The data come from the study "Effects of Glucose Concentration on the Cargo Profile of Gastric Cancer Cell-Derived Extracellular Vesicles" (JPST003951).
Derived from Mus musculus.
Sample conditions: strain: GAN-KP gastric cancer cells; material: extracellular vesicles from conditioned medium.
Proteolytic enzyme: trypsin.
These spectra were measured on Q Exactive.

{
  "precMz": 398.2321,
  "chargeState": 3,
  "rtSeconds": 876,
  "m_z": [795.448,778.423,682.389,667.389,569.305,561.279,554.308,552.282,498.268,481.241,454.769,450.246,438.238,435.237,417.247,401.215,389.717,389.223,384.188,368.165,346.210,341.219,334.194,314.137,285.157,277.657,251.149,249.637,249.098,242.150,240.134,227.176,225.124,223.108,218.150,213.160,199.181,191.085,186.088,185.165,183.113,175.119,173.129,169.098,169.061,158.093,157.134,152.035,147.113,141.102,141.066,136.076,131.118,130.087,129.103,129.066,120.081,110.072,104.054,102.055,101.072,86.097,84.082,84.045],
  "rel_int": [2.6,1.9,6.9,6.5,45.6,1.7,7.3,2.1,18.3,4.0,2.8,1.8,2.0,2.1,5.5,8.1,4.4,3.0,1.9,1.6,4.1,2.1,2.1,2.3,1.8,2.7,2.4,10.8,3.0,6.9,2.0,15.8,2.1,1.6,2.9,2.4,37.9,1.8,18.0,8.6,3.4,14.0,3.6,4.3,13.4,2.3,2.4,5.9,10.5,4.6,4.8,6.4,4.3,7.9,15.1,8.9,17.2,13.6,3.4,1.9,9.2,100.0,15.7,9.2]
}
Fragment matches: 86.10 imm. L/I, 186.09 b2, 84.08 imm. K-NH3, 129.10 y1-H2O, 110.07 imm. H, 169.06 b2-NH3, 147.11 y1, 84.05 imm. Q-NH3, 101.07 imm. Q, 130.09 y1-NH3, 554.31 y6, 667.39 y7, 417.25 y5, 389.72 y8-NH3 2+, 346.21 y4, 218.15 y2, 454.77 y9 2+, 277.66 y6 2+, 795.45 y8, 158.09 a2, 341.22 internal QVL, 778.42 y8-NH3, 450.25 internal QLHA, 285.16 b3
Top candidate: GQVLQLHAGAAK
Est. probability: 99%
Could also be: none
Elemental formula: C52H89N17O15
Precursor error: +1.7 ppm
Taxon: Mus musculus
Measured neutral mass: 1191.674 Da
Residues the ladder does not order: G1-Q2, G9-A10